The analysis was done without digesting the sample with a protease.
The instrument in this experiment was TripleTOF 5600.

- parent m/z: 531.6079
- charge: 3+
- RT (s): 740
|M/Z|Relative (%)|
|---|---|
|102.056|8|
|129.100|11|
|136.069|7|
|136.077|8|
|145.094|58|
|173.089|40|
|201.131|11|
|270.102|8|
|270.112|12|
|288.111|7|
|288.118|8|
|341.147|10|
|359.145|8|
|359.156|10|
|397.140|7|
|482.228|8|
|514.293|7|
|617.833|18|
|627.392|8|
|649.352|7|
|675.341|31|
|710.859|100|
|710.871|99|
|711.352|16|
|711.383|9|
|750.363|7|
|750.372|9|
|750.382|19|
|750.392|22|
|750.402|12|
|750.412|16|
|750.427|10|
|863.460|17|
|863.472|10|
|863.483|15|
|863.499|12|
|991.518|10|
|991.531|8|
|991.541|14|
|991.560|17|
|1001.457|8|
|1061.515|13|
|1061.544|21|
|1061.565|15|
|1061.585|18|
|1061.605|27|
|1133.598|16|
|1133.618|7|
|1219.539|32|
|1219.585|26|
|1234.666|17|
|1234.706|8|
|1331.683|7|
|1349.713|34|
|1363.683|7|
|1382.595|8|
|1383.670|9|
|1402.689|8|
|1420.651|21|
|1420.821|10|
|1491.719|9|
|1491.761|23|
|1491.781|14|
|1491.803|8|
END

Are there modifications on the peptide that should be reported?
Nope.

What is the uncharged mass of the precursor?
From (m/z − 1.00728) × 3 we get 1591.802 Da.

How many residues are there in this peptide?
Number of residues: 15.

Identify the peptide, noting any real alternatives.
TAADTAAQISKRKCE
Certainty: high

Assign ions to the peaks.
750.392 -> y6, 863.472 -> y7, 991.531 -> y8, 1133.618 -> y10, 1234.666 -> y11, 617.833 -> y11²⁺, 1349.713 -> y12, 675.341 -> y12²⁺, 710.859 -> y13²⁺, 1491.761 -> y14, 173.089 -> b2, 359.156 -> b4, 1331.683 -> y12-H2O, 1402.689 -> y13-H2O, 341.147 -> b4-H2O, 145.094 -> a2, 270.112 -> internal ADT-H2O, 288.118 -> internal ADT, 102.056 -> immonium E, 711.352 -> y13²⁺+i

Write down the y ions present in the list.
y6, y7, y8, y10, y11, y12, y13 and y14.

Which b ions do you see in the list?
b2 and b4.

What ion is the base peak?
The peak at m/z 710.859 is y13²⁺: the last 13 residues (ADTAAQISKRKCE), charge 2+.